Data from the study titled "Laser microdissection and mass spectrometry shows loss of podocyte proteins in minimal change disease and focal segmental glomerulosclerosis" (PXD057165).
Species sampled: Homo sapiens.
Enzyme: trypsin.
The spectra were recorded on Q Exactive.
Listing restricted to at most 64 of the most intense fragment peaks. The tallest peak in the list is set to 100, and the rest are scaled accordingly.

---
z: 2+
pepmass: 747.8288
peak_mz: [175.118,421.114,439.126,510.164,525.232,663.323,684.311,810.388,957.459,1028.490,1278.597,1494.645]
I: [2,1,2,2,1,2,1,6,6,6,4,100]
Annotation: 175.118 = y1, 663.323 = y5, 810.388 = y6, 957.459 = y7, 1028.490 = y8, 1278.597 = y10, 1494.645 = precursor
Best candidate: M[+15.9949]S[-18.0106]SYAFFVQTC[+57.0215]R, high; alternatively M[+15.9949]SS[-18.0106]YAFFVQTC[+57.0215]R, very low
Positional isomers that this scan does not fully resolve.
Modified residues: oxidation on M1, dehydration on S2 and carbamidomethylation on C11 | Elemental formula: C66H95N17O19S2 | Calculated monoisotopic mass: 1493.6432 Da | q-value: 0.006 | Measured neutral mass: 1493.643 Da | Order not shown by the fragments: M1-S2, S3-Y4, V8-C11